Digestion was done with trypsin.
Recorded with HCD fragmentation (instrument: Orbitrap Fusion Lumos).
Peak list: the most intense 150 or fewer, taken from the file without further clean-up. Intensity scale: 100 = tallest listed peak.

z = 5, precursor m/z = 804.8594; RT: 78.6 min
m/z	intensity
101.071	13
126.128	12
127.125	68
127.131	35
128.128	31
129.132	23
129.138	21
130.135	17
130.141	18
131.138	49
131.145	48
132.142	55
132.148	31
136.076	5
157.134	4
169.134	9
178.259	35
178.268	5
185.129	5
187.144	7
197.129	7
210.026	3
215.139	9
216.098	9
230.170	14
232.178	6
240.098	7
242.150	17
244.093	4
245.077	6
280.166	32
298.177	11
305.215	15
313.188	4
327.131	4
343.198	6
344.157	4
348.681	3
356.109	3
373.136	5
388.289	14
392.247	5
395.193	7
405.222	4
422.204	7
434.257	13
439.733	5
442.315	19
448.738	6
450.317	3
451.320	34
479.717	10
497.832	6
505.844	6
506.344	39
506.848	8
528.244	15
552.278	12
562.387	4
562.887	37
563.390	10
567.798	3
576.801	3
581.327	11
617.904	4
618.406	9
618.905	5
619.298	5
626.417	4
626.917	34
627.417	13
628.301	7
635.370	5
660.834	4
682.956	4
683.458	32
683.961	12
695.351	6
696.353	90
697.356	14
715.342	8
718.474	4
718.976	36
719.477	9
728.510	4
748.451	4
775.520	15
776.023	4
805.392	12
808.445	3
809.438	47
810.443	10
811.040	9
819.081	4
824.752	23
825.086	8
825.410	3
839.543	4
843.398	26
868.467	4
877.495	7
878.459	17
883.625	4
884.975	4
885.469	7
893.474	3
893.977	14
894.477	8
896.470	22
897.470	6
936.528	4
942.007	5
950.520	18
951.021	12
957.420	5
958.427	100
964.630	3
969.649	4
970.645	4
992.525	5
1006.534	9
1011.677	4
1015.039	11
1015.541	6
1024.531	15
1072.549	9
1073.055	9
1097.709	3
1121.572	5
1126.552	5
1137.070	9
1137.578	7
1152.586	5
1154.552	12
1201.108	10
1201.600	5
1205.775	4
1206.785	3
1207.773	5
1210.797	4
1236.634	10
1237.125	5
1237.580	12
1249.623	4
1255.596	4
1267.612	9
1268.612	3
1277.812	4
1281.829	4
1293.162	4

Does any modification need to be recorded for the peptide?
Yes - a TMTpro tag on the N-terminus, a TMTpro tag on K10, a TMTpro tag on K23 and a TMTpro tag on K24.

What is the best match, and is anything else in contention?
[TMTpro]-EFDISQQNSK[TMTpro]IEDEQALALQLQK[TMTpro]K[TMTpro]
How sure: 0.99
Alternative assignments: none close

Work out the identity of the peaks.
immonium Q at 101.071, tag reporter at 126.128, tag reporter at 127.125, tag reporter at 127.131, tag reporter at 128.128, tag reporter at 129.132, tag reporter at 129.138, tag reporter at 130.135, tag reporter at 130.141, tag reporter at 131.138, tag reporter at 131.145, tag reporter at 132.142, tag reporter at 132.148, int AL-CO at 157.134, int AL at 185.129, int SQ at 216.098, int LQ at 242.150, int ED at 245.077, cleaved tag at 305.215, int QAL at 313.188, int SQQ at 344.157, int DEQ at 373.136, b1 at 434.257, y2(2+) at 442.315, y1 at 451.320, y3-NH3(2+) at 497.832, y3(2+) at 506.344, y3(2+)+i at 506.848, y4(2+) at 562.887, y4(2+)+i at 563.390, b2 at 581.327, y5-NH3(2+) at 618.406, y5-NH3(2+)+i at 618.905, y5(2+) at 626.917, y5(2+)+i at 627.417, y6(2+) at 683.458, y6(2+)+i at 683.961, b3 at 696.353, b3+i at 697.356, y7(2+) at 718.976, y7(2+)+i at 719.477, y8(2+) at 775.520, y8(2+)+i at 776.023, b4 at 809.438, b4+i at 810.443, y9(2+) at 811.040, b5-H2O at 878.459, y2 at 883.625, b10-NH3(2+) at 884.975, b5 at 896.470, b5+i at 897.470, y3 at 1011.677, b6 at 1024.531, b7 at 1152.586